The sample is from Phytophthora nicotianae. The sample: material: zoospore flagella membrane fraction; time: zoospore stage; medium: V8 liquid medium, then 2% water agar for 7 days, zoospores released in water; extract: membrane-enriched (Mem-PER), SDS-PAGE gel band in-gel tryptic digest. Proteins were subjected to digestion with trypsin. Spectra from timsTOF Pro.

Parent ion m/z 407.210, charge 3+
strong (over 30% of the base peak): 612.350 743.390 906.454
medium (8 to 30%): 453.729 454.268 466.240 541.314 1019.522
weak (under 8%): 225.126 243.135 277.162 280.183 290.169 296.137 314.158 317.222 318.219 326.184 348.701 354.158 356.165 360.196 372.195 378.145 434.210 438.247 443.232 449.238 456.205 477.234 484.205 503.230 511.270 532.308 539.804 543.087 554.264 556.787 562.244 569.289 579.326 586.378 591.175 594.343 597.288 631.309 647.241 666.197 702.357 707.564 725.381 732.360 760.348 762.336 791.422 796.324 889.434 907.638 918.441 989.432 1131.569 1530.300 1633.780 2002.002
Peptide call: AELYMASHGIK, 99%
Modifications: none
Molecular formula: C54H86N14O16S
Matched intensity: 62%
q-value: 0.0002
Observed mass: 1218.608 Da
Residues the ladder does not order: A1-E2, S7-H8, G9-K11
Peak assignments: [(225.126, "internal EL-H2O"), (243.135, "internal EL"), (296.137, "internal ASH"), (317.222, "y3"), (372.195, "y7 2+"), (449.238, "a4"), (453.729, "y8 2+"), (477.234, "b4"), (541.314, "y5"), (594.343, "y6-H2O"), (612.350, "y6"), (725.381, "y7-H2O"), (743.390, "y7"), (889.434, "y8-NH3"), (906.454, "y8"), (1019.522, "y9"), (1131.569, "y10-NH3")]